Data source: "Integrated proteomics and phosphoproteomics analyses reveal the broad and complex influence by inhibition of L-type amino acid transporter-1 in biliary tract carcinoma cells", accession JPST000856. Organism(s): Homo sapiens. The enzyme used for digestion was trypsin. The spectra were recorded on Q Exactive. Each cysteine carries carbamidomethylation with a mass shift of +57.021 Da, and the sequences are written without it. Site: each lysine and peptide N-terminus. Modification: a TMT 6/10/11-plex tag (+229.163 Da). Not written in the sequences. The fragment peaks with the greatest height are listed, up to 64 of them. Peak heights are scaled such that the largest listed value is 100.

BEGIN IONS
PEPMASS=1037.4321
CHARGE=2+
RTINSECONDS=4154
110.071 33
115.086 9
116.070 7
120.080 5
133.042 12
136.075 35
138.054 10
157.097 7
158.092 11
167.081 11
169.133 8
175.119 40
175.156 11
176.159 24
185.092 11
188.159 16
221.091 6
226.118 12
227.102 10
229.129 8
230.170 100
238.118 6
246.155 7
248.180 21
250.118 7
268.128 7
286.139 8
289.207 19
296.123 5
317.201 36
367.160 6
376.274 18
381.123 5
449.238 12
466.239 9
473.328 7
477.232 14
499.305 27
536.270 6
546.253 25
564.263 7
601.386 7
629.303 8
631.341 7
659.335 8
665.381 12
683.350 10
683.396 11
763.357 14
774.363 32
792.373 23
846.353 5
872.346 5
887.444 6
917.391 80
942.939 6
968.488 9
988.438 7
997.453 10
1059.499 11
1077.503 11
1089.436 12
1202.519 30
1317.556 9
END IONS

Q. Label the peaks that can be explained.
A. {"133.042": "imm C(cam)", "136.075": "imm Y", "158.092": "y1-NH3", "175.119": "y1", "221.091": "YG internal", "229.129": "y2-NH3", "230.170": "tag ion", "246.155": "y2", "286.139": "DLG internal", "289.207": "a1", "317.201": "b1", "381.123": "GCY internal", "449.238": "a2", "466.239": "y4", "477.232": "b2", "546.253": "b3-H3PO4", "629.303": "y5", "659.335": "b4-H3PO4", "774.363": "b5-H3PO4", "846.353": "y7", "872.346": "b5", "887.444": "b6-H3PO4", "917.391": "y8", "988.438": "precursor-H3PO4++", "1059.499": "b8-H3PO4", "1089.436": "y10", "1202.519": "y11", "1317.556": "y12"}

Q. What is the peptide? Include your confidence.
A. {"SCS(ph)LDLGDAGCYGYAR": "high"}

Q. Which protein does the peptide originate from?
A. Leucine-rich repeat and fibronectin type-III domain-containing protein 4 (LRFN4, Q6PJG9), residues 583 to 598.